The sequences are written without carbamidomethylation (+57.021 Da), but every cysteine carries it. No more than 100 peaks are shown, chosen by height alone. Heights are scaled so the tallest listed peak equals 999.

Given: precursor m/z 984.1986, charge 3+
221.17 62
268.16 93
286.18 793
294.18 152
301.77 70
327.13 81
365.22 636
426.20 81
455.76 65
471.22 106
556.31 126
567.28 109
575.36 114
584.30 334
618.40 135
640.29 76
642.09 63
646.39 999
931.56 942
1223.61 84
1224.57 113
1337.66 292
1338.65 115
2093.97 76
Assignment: VANGEIPNDVVDLNTAANLVPPVAPLAPVA (prob. 0.60)
Ion assignments:
y3	286.18
y10	931.56
b5	471.22
b6	584.30
b12	1223.61
y3-H2O	268.16
b6-NH3	567.28
a6	556.31
int(VPP)	294.18
int(PND)	327.13
int(PPVA)	365.22
int(PNDV)	426.20
int(PPVAPL)	575.36

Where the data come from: Biological source: Verticillium dahliae JR2. Proteolysis: trypsin. Instrument = Q Exactive HF. Processing: isotope clusters collapsed and converted to charge 1; other peaks left as measured.